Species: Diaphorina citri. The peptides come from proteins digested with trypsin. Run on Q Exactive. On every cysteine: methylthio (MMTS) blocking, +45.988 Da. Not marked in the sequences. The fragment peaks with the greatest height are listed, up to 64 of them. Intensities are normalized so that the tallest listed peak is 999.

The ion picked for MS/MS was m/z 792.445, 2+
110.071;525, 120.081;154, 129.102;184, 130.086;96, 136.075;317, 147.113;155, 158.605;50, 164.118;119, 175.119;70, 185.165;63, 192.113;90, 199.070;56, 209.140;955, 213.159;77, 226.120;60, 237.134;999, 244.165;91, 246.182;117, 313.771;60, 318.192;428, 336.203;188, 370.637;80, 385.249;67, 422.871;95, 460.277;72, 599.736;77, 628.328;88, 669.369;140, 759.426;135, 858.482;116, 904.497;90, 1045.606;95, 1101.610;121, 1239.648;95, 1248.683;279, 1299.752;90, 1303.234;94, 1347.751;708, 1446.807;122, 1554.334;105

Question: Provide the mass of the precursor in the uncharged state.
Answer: Result 1582.875 Da; calc: (m/z − 1.00728) × 2.

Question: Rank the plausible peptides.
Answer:
1. HVVFGSVVEGLDVVK - 0.99

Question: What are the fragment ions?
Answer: y1 = 147.113, y2 = 246.182, y4 = 460.277, y7 = 759.426, y8 = 858.482, y11 = 1101.610, y12 = 1248.683, y13 = 1347.751, y14 = 1446.807, b2 = 237.134, b3 = 336.203, b12 = 1239.648, y1-H2O = 129.102, y1-NH3 = 130.086, b3-H2O = 318.192, a2 = 209.140, imm(H) = 110.071, imm(F) = 120.081

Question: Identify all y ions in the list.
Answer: y1, y2, y4, y7, y8, y11, y12, y13 and y14.

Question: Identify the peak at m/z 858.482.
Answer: m/z 858.482 corresponds to y8, i.e. the last 8 residues (VEGLDVVK), charge 1+.